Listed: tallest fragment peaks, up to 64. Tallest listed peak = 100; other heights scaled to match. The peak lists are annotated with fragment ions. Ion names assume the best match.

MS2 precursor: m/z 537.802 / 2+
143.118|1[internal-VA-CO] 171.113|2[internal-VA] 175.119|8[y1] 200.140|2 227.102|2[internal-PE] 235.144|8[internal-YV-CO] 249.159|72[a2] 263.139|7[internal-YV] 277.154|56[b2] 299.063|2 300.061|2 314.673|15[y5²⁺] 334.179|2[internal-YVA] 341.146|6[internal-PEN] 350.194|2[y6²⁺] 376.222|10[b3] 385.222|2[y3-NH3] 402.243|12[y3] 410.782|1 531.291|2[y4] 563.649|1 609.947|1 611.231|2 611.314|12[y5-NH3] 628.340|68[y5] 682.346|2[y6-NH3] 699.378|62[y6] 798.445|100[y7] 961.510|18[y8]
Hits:
#1 IYVAPENLR, 99%
Modified residues: none
Formula: C49H79N13O14
Calculated monoisotopic mass: 1073.5869 Da
Share of listed intensity explained: 98%
Bonds covered: 7 of 8
Source protein: Hydrolase (B9G79_16270, A0A1Z3NC06)
Organism: Bdellovibrio bacteriovorus
Order not fixed by the main ion series: N7-L8

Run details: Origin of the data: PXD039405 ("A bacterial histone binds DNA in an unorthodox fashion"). Recorded for this sample: organism: Bdellovibrio bacteriovorus; material: cells; extract: whole cell extract; method: Q Exactive, HCD, 120 min gradient. The sample was digested using trypsin. Method used for fragmentation: HCD.